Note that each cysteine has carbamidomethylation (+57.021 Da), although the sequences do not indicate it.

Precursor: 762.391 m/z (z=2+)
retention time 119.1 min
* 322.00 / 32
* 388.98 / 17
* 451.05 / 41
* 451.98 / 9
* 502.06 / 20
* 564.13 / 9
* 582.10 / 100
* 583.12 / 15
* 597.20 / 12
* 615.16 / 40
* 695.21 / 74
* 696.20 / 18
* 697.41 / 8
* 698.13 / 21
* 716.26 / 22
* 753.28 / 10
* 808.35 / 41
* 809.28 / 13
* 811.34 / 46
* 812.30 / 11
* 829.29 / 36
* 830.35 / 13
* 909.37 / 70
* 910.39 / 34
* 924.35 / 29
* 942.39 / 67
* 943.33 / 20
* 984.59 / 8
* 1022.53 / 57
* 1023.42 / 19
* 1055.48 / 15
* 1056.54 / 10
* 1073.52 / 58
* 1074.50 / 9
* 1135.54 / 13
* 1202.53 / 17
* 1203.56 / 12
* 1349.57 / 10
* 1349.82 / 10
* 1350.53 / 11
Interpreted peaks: 322.00 (y2), 388.98 (b4), 451.05 (y3), 451.98 (y3 13C), 502.06 (b5), 564.13 (y4-H2O), 582.10 (y4), 583.12 (y4 13C), 597.20 (b6-H2O), 615.16 (b6), 695.21 (y5), 696.20 (y5 13C), 698.13 (b7-H2O), 716.26 (b7), 753.28 (precursor-H2O 2+), 808.35 (y6), 809.28 (y6 13C), 811.34 (b8-H2O), 812.30 (b8-H2O 13C), 829.29 (b8), 830.35 (b8 13C), 909.37 (y7), 910.39 (y7 13C), 924.35 (b9-H2O), 942.39 (b9), 943.33 (b9 13C), 1022.53 (y8), 1023.42 (y8 13C), 1055.48 (b10-H2O), 1056.54 (b10-H2O 13C), 1073.52 (b10), 1074.50 (b10 13C), 1135.54 (y9), 1202.53 (b11), 1203.56 (b11 13C), 1349.57 (b12)
Match: DSDALLTLLMEFR
Conf.: 0.99
Alternatives: -
Chemical formula: C67H110N16O22S; Intensity explained: 97%; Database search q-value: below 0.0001

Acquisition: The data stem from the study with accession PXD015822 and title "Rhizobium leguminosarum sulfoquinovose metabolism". Species of origin: Rhizobium cf. leguminosarum. The sample: material: whole cell lysate; treatment: sulfoquinovose. Proteolysis was carried out with trypsin. These are CID spectra acquired on LTQ Orbitrap Elite. Fragments were measured at unit resolution, so match them within 0.5 m/z.